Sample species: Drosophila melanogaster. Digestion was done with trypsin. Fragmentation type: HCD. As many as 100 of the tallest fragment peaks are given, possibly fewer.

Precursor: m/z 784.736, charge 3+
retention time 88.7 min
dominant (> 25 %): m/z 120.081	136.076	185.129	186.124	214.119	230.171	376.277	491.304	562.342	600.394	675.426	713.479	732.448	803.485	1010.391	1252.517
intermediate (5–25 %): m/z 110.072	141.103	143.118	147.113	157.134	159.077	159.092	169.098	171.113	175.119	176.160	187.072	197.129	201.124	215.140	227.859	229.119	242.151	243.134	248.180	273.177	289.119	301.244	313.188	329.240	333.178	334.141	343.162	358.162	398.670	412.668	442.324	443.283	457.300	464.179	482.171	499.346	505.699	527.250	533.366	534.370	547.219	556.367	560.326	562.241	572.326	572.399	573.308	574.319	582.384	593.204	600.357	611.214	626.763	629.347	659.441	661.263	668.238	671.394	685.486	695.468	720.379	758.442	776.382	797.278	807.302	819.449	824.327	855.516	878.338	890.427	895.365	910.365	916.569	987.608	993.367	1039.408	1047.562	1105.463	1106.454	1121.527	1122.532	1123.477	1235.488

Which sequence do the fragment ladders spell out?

A neutral mass of 2351.186 Da follows from the precursor at m/z 784.736 with charge 3+.

We read the y series from the C-terminus, starting from water plus a proton (19.018):
y1 376.277: +357.259 = K(+229.16)
y2 491.304: +115.027 = D
y3 562.342: +71.038 = A
y4 675.426: +113.084 = L/I
y5 732.448: +57.022 = G
y6 803.485: +71.037 = A
y7 916.569: +113.084 = L/I
y8 987.608: +71.039 = A
MH+ exceeds the last y ion by 1364.59, corresponding to a stretch of undetermined residues

b fragments, read from the N-terminus, starting with one proton (1.007):
b2 214.119: +213.112 = perhaps G + R, or N + V (order unknown)
b3 343.162: +129.043 = E
b5 547.219: +204.057 = perhaps G + M(+15.99) (order unknown)
b6 661.263: +114.044 = N
b7 824.327: +163.064 = Y
b8 895.365: +71.038 = A
b9 1010.391: +115.026 = D
b10 1123.477: +113.086 = L/I
b11 1252.517: +129.040 = E

Across the two ladders, b 1252.517 to the complement of y 987.608: 113.08 = L/I

That gives [213.112]E[204.057]NYADLELALAGLADK[TMT6plex]; these steps do not settle the rest. Each L may be isoleucine.

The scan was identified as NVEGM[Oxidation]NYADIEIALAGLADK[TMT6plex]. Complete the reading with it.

NV accounts for the 213.112 gap (calc. 213.111).
GM[Oxidation] accounts for the 204.057 gap (calc. 204.057).
Whole peptide: calculated 2351.188 Da, measured 2351.186.

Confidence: secure
Identified fragments: 136.08: immonium Y; 143.12: internal GL-CO; 157.13: internal IA-CO; 159.08: internal EG-CO; 171.11: internal GL; 185.13: internal IA; 186.12: a2; 187.07: internal EG; 201.12: internal VE-CO; 214.12: b2; 215.14: internal IE-CO; 229.12: internal VE; 230.17: tag ion; 242.15: internal LAG; 243.13: internal IE; 313.19: internal ALAG; 343.16: b3; 358.16: internal DIE; 376.28: y1; 464.18: internal NYAD; 482.17: internal GM[Oxidation]NY; 491.30: y2; 547.22: b5; 562.34: y3; 661.26: b6; 675.43: y4; 732.45: y5; 803.49: y6; 807.30: b7-NH3; 824.33: b7; 878.34: b8-NH3; 895.37: b8; 916.57: y7; 987.61: y8; 993.37: b9-NH3; 1010.39: b9; 1105.46: b10-H2O; 1106.45: b10-NH3; 1123.48: b10; 1235.49: b11-NH3; 1252.52: b11